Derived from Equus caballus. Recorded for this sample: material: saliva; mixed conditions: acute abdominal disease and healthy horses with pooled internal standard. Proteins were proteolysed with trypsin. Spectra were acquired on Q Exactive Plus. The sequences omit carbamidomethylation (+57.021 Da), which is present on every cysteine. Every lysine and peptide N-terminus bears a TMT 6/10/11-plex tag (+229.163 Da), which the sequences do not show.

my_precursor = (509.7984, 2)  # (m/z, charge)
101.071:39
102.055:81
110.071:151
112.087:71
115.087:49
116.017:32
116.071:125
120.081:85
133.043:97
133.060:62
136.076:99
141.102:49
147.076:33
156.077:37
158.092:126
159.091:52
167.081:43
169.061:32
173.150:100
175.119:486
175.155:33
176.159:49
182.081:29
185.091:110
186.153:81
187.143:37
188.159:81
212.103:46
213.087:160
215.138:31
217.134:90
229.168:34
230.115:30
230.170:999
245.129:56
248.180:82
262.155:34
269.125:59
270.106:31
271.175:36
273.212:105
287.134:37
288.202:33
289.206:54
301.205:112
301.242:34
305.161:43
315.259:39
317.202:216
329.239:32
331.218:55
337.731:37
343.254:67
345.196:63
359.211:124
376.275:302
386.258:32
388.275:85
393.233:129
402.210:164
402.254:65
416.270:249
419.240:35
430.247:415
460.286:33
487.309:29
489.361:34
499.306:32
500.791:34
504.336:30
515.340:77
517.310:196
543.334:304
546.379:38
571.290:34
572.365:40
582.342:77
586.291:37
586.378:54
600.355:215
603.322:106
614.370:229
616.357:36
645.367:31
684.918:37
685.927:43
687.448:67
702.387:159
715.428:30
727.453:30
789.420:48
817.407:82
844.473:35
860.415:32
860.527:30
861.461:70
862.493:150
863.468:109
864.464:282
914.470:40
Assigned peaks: 175.119 y1 +R | 419.240 y3 +PF | 603.322 y5 +PS | 702.387 y6 +V | 317.202 b1 +S | 416.270 b2 +V | 600.355 b4 +PS | 844.473 b6 +PF | 158.092 y1-NH3 | 305.161 y2-NH3 | 402.210 y3-NH3 | 245.129 y4-NH3++ | 582.342 b4-H2O | 289.206 a1 | 388.275 a2 | 500.791 precursor-H2O++ | 112.087 immonium R-NH3 | 120.081 immonium F | 230.170 whole tag
ID: SVPSPFR (moderate, 75%); else another sequence or form (very weak, 25%)